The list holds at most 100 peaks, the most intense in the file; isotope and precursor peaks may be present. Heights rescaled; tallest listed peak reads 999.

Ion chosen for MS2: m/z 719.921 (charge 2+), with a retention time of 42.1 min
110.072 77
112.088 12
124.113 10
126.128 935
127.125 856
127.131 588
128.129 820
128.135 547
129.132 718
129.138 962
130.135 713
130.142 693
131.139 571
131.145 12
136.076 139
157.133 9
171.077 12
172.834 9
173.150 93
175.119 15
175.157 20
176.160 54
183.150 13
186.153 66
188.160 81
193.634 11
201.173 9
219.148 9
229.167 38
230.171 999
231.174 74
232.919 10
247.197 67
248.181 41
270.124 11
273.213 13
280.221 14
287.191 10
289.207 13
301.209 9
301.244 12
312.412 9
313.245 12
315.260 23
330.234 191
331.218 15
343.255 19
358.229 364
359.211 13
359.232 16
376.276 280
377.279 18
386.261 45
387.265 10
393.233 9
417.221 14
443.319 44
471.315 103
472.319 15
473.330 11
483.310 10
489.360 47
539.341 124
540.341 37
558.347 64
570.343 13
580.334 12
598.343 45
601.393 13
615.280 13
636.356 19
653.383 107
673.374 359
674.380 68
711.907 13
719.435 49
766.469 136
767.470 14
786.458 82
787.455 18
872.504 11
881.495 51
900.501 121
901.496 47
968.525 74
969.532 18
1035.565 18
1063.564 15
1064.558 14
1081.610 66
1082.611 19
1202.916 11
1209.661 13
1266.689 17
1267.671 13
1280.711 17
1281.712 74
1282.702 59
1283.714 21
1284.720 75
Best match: [TMT6plex]-QLSDLNYK[TMT6plex]
Probability correct: 0.99
Matched intensity: 88%
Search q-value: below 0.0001
Neutral mass: 1437.827 Da
Order not fixed by the main ion series: none
Ions assigned: 376.276 y1, 539.341 y2, 653.383 y3, 766.469 y4, 881.495 y5, 968.525 y6, 1081.610 y7, 358.229 b1, 471.315 b2, 558.347 b3, 673.374 b4, 786.458 b5, 900.501 b6, 1063.564 b7, 636.356 y3-NH3, 330.234 a1, 443.319 a2, 872.504 a6, 1035.565 a7, 136.076 Y immonium, 230.171 whole tag, 126.128 reporter, 127.125 reporter, 127.131 reporter, 128.129 reporter, 128.135 reporter, 129.132 reporter, 129.138 reporter, 130.135 reporter, 130.142 reporter, 131.139 reporter, 131.145 reporter, 231.174 whole tag iso1, 359.232 b1 iso1, 377.279 y1 iso1, 472.319 b2 iso1, 540.341 y2 iso1, 674.380 b4 iso1, 767.470 y4 iso1, 787.455 b5 iso1, 969.532 y6 iso1, 1064.558 b7 iso1, 1082.611 y7 iso1

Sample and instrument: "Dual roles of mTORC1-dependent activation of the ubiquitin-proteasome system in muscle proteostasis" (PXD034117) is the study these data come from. Derived from Mus musculus. The sample: material: skeletal muscle. Protease: trypsin. The mass spectrometer used for acquisition was Q Exactive HF.